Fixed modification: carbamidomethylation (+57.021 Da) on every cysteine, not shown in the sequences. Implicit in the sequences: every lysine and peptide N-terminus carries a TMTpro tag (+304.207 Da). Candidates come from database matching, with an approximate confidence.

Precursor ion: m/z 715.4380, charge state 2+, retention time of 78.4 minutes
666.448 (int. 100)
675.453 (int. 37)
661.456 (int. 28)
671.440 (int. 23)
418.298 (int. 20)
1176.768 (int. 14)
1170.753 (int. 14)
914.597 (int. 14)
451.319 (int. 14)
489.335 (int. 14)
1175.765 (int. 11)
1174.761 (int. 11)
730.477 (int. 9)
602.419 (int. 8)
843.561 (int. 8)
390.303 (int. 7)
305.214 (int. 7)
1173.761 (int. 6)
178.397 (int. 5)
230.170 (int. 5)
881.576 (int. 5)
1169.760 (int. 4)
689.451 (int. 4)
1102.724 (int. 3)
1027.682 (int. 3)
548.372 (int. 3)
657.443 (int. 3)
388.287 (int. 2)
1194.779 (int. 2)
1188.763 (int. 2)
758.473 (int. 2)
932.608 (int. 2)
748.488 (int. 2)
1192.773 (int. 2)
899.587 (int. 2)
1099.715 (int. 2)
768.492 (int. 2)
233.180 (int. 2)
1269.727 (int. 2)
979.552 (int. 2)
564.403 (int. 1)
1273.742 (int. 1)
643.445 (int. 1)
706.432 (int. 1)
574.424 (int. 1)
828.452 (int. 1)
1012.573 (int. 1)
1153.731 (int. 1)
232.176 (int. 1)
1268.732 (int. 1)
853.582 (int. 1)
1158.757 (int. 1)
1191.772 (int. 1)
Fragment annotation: y1 +K = 451.319; y2 +L = 564.403; y3 +P = 661.456; y4 +S[Phospho] = 828.452; y6 +AI = 1012.573; b1 +I = 418.298; b2 +A = 489.335; b3 +I = 602.419; b6 +S[Phospho]PL = 979.552; y3-H2O = 643.445; y4-H3PO4 = 730.477; y5-H3PO4 = 843.561; y6-H3PO4 = 914.597; b4-H3PO4 = 671.440; b5-H3PO4 = 768.492; b6-H3PO4 = 881.576; a1 = 390.303; a3 = 574.424; parent-H3PO4 2+ = 666.448; parent-H2O 2+ = 706.432; cleaved tag = 305.214
Top hit: IAIS[Phospho]PLK (prob. 99%)
Mods: phosphorylation on S4
Monoisotopic mass: 1428.8602 Da
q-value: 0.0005
Taxon: Homo sapiens
Order not shown by the fragments: none

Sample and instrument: Sample species: Homo sapiens. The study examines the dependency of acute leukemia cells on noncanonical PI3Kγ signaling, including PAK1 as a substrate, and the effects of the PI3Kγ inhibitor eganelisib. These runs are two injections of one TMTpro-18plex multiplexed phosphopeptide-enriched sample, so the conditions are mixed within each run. Sample conditions: extract: phosphopeptide enrichment (Fe-NTA). Peptides were produced with trypsin as the protease. The peptide ions were fragmented by HCD; the mass spectrometer was Orbitrap Fusion Lumos.